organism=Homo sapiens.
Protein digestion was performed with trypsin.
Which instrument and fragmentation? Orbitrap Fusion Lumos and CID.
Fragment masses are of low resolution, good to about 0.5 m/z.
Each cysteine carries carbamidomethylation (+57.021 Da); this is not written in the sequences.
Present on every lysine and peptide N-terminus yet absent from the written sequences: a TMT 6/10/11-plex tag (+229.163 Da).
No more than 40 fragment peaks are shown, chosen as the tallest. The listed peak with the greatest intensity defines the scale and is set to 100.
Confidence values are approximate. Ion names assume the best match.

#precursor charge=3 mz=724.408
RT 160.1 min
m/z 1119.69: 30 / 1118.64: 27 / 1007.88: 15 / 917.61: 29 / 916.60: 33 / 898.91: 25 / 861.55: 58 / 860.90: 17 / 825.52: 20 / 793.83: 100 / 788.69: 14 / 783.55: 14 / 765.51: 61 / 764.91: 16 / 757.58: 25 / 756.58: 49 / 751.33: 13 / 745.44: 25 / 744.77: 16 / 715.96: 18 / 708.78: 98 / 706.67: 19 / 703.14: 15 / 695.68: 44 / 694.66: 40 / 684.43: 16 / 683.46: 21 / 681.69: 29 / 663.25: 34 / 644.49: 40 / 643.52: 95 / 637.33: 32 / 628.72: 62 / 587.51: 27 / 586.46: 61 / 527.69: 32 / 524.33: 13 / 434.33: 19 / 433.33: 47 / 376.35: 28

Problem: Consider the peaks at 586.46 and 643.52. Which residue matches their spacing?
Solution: Measured gap 57.06 versus residue mass 57.02: a match to glycine (G).

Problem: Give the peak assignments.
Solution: y1+ +K = 376.35 | y3+ +PI = 586.46 | y4+ +G = 643.52 | y5+ +L = 756.58 | y6+ +C = 916.60 | y7++ +H = 527.69 | b2+ +MY = 524.33 | b3+ +L = 637.33 | b8+ = 1118.64 | b9++ +H = 628.72 | b10++ +C = 708.78 | b11++ +L = 764.91 | b12++ +G = 793.83 | b14++ +PI = 898.91 | y3+ 13C = 587.51 | y4+ 13C = 644.49 | y5+ 13C = 757.58

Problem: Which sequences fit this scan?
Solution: MYLSPPSIHCLGPIK (near certain, 99%)

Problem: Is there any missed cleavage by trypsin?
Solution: It has none.

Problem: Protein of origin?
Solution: Vam6/Vps39-like protein (VPS39, Q96JC1), residues 744 to 758.